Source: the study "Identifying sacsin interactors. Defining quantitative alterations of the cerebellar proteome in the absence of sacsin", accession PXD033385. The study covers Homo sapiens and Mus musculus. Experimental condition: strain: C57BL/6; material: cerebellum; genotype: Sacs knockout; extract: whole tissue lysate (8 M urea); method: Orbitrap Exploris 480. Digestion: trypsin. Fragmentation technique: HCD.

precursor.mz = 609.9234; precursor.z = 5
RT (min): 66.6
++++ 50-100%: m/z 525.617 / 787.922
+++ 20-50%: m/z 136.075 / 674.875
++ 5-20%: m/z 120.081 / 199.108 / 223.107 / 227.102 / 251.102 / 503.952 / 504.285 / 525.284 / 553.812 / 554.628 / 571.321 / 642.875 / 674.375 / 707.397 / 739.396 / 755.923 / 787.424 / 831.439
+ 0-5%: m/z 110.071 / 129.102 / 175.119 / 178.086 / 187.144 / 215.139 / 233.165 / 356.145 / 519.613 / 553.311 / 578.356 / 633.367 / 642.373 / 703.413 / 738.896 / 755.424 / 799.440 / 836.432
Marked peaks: y1 +R 175.119, y5 571.321, y17^3 633.367, y19^3 +PI 703.413, y5-18 553.311, imm(F) 120.081, imm(Y) 136.075
Likeliest peptide: EATESFASDPILYRPVAVALDTKGPEIR - about even
Observed mass: 3044.581 Da